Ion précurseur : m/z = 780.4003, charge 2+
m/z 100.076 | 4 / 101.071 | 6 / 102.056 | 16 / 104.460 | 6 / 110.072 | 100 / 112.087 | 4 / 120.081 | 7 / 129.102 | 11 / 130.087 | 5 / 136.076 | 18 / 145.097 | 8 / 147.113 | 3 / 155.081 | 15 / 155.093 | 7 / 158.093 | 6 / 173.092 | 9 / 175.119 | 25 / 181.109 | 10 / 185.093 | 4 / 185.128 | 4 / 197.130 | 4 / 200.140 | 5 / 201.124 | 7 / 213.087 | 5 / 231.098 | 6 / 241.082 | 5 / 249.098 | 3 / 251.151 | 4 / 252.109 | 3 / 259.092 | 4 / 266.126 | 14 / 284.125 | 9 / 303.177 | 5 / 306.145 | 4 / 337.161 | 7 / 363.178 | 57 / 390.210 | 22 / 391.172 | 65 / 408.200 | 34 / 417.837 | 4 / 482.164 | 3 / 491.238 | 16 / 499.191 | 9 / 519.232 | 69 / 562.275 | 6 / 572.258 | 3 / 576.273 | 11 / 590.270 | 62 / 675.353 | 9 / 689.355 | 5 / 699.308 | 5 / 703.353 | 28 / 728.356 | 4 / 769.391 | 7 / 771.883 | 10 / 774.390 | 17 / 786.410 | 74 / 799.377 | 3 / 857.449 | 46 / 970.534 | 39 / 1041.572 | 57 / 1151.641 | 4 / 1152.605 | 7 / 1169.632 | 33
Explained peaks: 101.071 (imm. Q), 102.056 (imm. E), 110.072 (imm. H), 112.087 (imm. R-NH3), 155.081 (a2), 158.093 (y1-NH3), 175.119 (y1), 185.128 (internal AL), 266.126 (internal HQ), 303.177 (y3), 337.161 (internal AHQ), 363.178 (a4), 390.210 (y4), 391.172 (b4), 408.200 (internal AAHQ), 491.238 (a5), 519.232 (b5), 562.275 (a6), 572.258 (b6-H2O), 576.273 (y6), 590.270 (b6), 675.353 (a7), 689.355 (y7), 703.353 (b7), 769.391 (y8-NH3), 771.883 (prec-NH3^2), 774.390 (b8), 786.410 (y8), 857.449 (y9), 970.534 (y10), 1041.572 (y11), 1152.605 (y12-NH3), 1169.632 (y12)
What it could be:
#1 [-17.0265]-QAAHQALAPLGESGAR (very strong)
Formula: C66H106N22O22; Calculated mass: 1558.7852 Da; Mass error: +0.5 ppm; Cleavages seen: 10 of 15; Protein: Polyprenyl synthetase (L490_1703, A0ABR4RDP8); Residues: 275-290; Organism: Bordetella bronchiseptica; Measured neutral mass: 1558.786 Da; Order not fixed by the main ion series: Q1-H4, G11-E12, G14-A15

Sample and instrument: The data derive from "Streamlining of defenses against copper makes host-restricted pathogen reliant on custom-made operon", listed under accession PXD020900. Organism: Bordetella bronchiseptica. Sample conditions: material: cells; medium: Stainer-Scholte medium. The digesting enzyme was trypsin. The peptides were measured on Q Exactive.